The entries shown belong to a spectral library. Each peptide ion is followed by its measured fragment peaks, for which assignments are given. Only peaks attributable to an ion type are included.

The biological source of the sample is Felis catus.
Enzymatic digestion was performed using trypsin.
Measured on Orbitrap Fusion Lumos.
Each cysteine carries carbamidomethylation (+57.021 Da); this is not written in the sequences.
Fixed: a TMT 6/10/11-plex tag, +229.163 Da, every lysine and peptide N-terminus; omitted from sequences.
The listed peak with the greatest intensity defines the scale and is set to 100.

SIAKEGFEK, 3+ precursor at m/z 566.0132
<peaks>
120.080  7% <imm. F>
230.170  100% <cleaved tag>
317.202  12% <b1+>
376.275  35% <y1+>
402.292  7% <a2+>
429.794  11% <b4++>
430.286  16% <b2+>
473.326  8% <a3+>
494.315  17% <b5++>
501.324  7% <b3+>
505.317  15% <y2+>
522.827  10% <b6++>
560.009  21% <precursor-H2O+++>
596.358  6% <b7++>
633.875  26% <y7++>
660.881  20% <b8++>
690.416  17% <y8++>
709.406  32% <y4+>
838.445  18% <y5+>
</peaks>
P(correct): 99%

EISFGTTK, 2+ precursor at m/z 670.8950
<peaks>
120.081  8% <imm. F>
230.170  100% <cleaved tag>
331.217  22% <a1+>
359.212  83% <b1+>
376.275  33% <y1+>
444.302  17% <a2+>
472.296  42% <b2+>
477.323  20% <y2+>
482.781  5% <y7-H2O++>
531.333  5% <a3+>
559.328  28% <b3+>
578.368  13% <y3+>
635.392  37% <y4+>
661.888  23% <precursor-H2O++>
678.403  5% <a4+>
688.388  6% <b4-H2O+>
706.396  19% <b4+>
782.461  32% <y5+>
864.465  14% <b6+>
869.492  55% <y6+>
964.561  8% <y7-H2O+>
965.508  8% <b7+>
982.574  38% <y7+>
</peaks>
P(correct): 99%

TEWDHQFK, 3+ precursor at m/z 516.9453
<peaks>
101.070  6% <imm. Q>
110.071  67% <imm. H>
120.080  17% <imm. F>
230.169  41% <cleaved tag>
276.133  20% <internal-QF>
331.217  6% <b1+>
376.275  61% <y1+>
394.734  7% <y4++>
449.716  19% <b5++>
460.259  18% <b2+>
511.273  14% <precursor-NH3+++>
513.744  13% <b6++>
514.246  14% <b6++ 13C>
523.343  77% <y2+>
634.376  17% <y3-NH3+>
646.337  7% <b3+>
651.401  41% <y3+>
761.364  100% <b4+>
898.422  13% <b5+>
</peaks>
P(correct): 99%